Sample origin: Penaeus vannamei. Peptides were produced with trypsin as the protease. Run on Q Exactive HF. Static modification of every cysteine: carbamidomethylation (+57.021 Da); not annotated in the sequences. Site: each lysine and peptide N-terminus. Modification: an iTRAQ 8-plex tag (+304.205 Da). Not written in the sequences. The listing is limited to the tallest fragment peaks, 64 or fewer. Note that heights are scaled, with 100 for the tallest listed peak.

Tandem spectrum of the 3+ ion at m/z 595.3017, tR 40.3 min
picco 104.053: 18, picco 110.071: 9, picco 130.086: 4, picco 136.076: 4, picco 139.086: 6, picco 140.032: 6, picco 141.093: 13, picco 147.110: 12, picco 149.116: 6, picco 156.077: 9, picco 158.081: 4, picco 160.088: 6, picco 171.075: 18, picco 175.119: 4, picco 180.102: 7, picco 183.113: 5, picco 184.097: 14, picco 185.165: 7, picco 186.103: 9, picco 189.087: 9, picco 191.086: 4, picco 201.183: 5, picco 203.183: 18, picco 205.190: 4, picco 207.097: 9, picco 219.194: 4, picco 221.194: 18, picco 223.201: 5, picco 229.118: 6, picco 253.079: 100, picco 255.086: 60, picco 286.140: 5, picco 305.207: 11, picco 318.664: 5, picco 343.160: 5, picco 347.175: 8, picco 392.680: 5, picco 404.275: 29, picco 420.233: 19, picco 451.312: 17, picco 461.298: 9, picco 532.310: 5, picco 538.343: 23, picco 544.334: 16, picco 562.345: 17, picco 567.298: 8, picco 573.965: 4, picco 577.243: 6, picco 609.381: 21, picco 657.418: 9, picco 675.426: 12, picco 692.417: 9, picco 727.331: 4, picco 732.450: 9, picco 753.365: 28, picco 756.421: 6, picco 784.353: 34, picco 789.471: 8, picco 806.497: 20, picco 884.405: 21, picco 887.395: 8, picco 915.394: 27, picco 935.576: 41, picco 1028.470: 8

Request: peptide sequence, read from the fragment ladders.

For the precursor at m/z 595.3017 in charge state 3+, the neutral mass is 1782.883 Da.

The y series goes from the C-terminus, and its starting value is water plus a proton (19.018):
y1 451.312: +432.294 = K(+304.21)
y2 538.343: +87.031 = S
y3 609.381: +71.038 = A
y4 756.421: +147.040 = M(+15.99)
What remains between the final y ion and the whole peptide (MH+)? 1027.47 = a gap of unknown composition

b ions, from the N-terminus, starting at a proton (1.007):
b1 420.233: +419.226 = D with the terminal +304.21
b2 567.298: +147.065 = F
b3 727.331: +160.033 = C(+57.02)
b4 784.353: +57.022 = G
b5 915.394: +131.041 = M
b6 1028.470: +113.076 = L/I

The matched peptide is DFCGMLM(+15.99)ASK, calculated mass 1782.893 Da. Caveat: nothing in these steps tells L from I.

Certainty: near certain, 99%
Peaks accounted for: imm M at 104.05 | cleaved tag at 305.21 | b1 at 420.23 | y1 at 451.31 | y2 at 538.34 | b2 at 567.30 | prec-CH4SO³⁺ at 573.97 | y3 at 609.38 | y4-CH4SO at 692.42 | b3 at 727.33 | y4 at 756.42 | b4 at 784.35 | a5 at 887.40 | b5 at 915.39 | b6 at 1028.47